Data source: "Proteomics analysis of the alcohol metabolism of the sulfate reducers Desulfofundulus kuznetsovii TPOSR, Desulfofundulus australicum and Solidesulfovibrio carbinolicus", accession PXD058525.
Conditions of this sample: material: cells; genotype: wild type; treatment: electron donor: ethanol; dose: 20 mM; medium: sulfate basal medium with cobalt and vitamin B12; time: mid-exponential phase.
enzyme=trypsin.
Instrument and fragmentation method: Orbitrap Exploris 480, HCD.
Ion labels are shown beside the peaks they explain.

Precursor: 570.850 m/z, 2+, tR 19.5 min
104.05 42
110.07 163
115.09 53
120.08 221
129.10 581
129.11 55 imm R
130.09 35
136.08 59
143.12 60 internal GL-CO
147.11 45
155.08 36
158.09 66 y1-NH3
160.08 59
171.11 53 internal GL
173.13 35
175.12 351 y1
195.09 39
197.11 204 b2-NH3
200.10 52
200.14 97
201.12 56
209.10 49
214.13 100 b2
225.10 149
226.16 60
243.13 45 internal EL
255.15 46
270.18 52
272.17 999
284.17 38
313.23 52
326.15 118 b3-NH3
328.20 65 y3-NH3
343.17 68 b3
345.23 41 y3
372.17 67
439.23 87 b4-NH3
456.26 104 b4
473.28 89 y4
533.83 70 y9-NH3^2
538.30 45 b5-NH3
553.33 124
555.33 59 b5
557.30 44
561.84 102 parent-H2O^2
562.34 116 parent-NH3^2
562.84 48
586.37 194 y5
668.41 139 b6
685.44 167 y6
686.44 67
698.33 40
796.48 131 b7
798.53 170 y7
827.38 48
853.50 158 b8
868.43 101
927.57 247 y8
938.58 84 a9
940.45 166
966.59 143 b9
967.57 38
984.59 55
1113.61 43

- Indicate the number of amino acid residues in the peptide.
  Number of residues: 10.

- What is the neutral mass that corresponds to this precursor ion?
  1139.685 Da, where the mass equals 2 times (m/z − 1.00728).

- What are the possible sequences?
  GRELVIQGLR, probability 99%

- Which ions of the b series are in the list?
  b2, b3, b4, b5, b6, b7, b8 and b9.